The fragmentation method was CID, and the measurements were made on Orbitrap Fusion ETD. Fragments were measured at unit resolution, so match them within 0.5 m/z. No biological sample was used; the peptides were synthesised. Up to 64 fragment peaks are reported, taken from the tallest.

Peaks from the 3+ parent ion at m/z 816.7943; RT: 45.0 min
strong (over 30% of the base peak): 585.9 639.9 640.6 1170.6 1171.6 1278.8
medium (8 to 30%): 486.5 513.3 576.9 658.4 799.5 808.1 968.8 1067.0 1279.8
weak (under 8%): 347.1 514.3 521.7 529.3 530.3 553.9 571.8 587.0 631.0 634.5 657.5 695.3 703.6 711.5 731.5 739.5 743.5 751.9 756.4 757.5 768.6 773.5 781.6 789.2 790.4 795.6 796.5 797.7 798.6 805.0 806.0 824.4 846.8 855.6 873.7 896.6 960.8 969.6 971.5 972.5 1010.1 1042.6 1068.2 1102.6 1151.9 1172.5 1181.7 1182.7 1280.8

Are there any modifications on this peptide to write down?
Yes, the peptide bears oxidation on M8.

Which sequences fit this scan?
DRQLPTLM[Oxidation]AQPPQTVVQVLAVK (prob. 99%)

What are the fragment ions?
b8^2 at 486.5, b4 at 513.3, b4 iso1 at 514.3, b9^2 at 521.7, y5 at 529.3, b10-18^2 at 576.9, b10^2 at 585.9, b11^2 at 634.5, y12^2 at 639.9, y6 at 657.5, y7 at 756.4, y7 iso1 at 757.5, y8 at 855.6, b16^2 at 896.6, y18^2 at 968.8, b8 at 971.5, b8 iso1 at 972.5, b18^2 at 1010.1, b9 at 1042.6, b19^2 at 1067.0, b10 at 1170.6, b10 iso1 at 1171.6, y11 at 1181.7, y11 iso1 at 1182.7, y12 at 1278.8, y12 iso1 at 1279.8

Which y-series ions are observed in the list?
y5, y6, y7, y8, y11, y12 and y18.

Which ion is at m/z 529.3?
m/z 529.3 is assigned as y5, that is, the last 5 residues (VLAVK), charge 1+.

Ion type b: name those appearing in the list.
b4, b8, b9, b10, b11, b16, b18 and b19.